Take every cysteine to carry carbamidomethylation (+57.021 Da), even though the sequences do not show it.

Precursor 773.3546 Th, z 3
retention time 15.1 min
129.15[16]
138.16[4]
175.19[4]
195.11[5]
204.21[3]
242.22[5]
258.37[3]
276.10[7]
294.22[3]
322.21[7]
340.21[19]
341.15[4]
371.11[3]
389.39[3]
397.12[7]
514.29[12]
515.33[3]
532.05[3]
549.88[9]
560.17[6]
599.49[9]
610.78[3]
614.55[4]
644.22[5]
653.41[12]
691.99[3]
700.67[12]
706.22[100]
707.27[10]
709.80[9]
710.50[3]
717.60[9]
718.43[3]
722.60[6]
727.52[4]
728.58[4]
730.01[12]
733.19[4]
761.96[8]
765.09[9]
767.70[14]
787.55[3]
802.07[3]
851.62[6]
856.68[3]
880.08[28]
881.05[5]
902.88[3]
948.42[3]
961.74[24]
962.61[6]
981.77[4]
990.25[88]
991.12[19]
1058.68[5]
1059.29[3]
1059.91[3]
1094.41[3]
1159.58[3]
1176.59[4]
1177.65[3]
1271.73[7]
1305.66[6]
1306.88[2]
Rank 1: MAHGYGEESEEERGLEPGKGR (99%)
Mods: none
Elemental formula: C95H148N30O36S
Theoretical neutral mass: 2317.0393 Da
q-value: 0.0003
Protein match: Secretogranin-1 (CHGB, P05060)
Location: 397-417
Order not shown by the fragments: S9-E10, E12-E16, P17-R21
Assigned peaks:
129.15[16] (unknown)
138.16[4] (unknown)
175.19[4] (unknown)
195.11[5] (unknown)
204.21[3] (unknown)
242.22[5] (unknown)
258.37[3] (unknown)
276.10[7] (unknown)
294.22[3] (unknown)
322.21[7] (unknown)
340.21[19] (b3)
341.15[4] (unknown)
371.11[3] (unknown)
389.39[3] (unknown)
397.12[7] (b4)
514.29[12] (y5)
515.33[3] (y5 13C)
532.05[3] (unknown)
549.88[9] (y10++)
560.17[6] (b5)
599.49[9] (unknown)
610.78[3] (b11++)
614.55[4] (y11++)
644.22[5] (unknown)
653.41[12] (unknown)
691.99[3] (unknown)
700.67[12] (unknown)
706.22[100] (y19+++)
707.27[10] (unknown)
709.80[9] (unknown)
710.50[3] (unknown)
717.60[9] (unknown)
718.43[3] (unknown)
722.60[6] (y13++)
727.52[4] (unknown)
728.58[4] (unknown)
730.01[12] (y20+++)
733.19[4] (unknown)
761.96[8] (unknown)
765.09[9] (unknown)
767.70[14] (parent-H2O+++)
787.55[3] (unknown)
802.07[3] (unknown)
851.62[6] (y15++)
856.68[3] (unknown)
880.08[28] (y16++)
881.05[5] (unknown)
902.88[3] (b16++)
948.42[3] (unknown)
961.74[24] (y17++)
962.61[6] (unknown)
981.77[4] (unknown)
990.25[88] (y18++)
991.12[19] (unknown)
1058.68[5] (y19++)
1059.29[3] (unknown)
1059.91[3] (unknown)
1094.41[3] (unknown)
1159.58[3] (unknown)
1176.59[4] (unknown)
1177.65[3] (unknown)
1271.73[7] (unknown)
1305.66[6] (unknown)
1306.88[2] (unknown)

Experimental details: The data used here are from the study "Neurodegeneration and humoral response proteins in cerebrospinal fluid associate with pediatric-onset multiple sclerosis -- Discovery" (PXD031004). Derived from Homo sapiens. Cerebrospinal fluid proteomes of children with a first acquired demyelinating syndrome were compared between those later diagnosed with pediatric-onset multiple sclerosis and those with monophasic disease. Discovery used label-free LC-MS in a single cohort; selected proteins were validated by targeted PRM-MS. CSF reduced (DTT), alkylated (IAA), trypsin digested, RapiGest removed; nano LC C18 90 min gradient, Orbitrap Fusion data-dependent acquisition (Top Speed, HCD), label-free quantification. Cleavage enzyme: trypsin. Instrument | Orbitrap Fusion. Fragment tolerance: 0.5 m/z.